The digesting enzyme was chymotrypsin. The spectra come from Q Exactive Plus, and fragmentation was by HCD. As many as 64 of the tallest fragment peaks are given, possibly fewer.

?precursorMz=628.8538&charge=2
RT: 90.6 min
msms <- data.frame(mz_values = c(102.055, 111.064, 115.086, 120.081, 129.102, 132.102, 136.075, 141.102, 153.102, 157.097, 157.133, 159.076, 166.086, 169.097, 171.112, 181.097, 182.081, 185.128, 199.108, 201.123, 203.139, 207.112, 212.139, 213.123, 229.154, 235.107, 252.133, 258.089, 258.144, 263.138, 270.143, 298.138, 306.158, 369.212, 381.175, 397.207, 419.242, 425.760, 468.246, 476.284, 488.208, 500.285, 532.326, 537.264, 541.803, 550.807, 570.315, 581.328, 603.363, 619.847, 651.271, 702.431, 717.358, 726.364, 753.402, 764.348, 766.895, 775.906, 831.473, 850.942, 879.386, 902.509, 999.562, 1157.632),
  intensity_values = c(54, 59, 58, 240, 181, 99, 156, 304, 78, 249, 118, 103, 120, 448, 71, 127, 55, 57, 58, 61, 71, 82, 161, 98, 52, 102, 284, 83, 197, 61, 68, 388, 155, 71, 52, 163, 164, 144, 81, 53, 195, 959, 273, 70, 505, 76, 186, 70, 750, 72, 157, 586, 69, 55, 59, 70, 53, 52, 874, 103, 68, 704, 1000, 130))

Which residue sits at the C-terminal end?
Methionine, written M.

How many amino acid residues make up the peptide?
12 amino acid residues.

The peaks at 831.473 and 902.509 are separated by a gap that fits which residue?
It works out to 71.036, which fits alanine (A) (residue mass 71.037).

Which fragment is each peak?
  306.158 y2
  419.242 y3
  532.326 y4
  603.363 y5
  702.431 y6
  831.473 y7
  902.509 y8
  999.562 y9
  500.285 y9++
  550.807 y10++
  1157.632 y11
  157.097 b2
  258.144 b3
  541.803 y10-H2O++
  570.315 y11-H2O++
  537.264 b6-H2O
  129.102 a2
  619.847 precursor-H2O++
  141.102 PA-CO internal
  157.133 AL-CO internal
  159.076 GT internal
  169.097 PA internal
  171.112 VA internal
  181.097 TP-H2O internal
  185.128 AL internal
  199.108 TP internal
  252.133 TPA-H2O internal
  270.143 TPA internal
  298.138 PAE internal
  397.207 PAEV internal
  468.246 PAEVA internal
  581.328 PAEVAL internal
  102.055 imm E

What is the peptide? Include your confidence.
VGTPAEVALIRM
Chance of being right: 99%

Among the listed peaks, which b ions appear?
b2 and b3.

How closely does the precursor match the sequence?
Theoretical m/z = 628.8552, thus error = -2.2 ppm.

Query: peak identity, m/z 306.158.
The ion y2 gives the peak at m/z 306.158; it corresponds to the last 2 residues (RM), charge 1+.

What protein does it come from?
Mitochondrial 2-oxoglutarate/malate carrier protein (SLC25A11, Q02978), residues 136 to 147.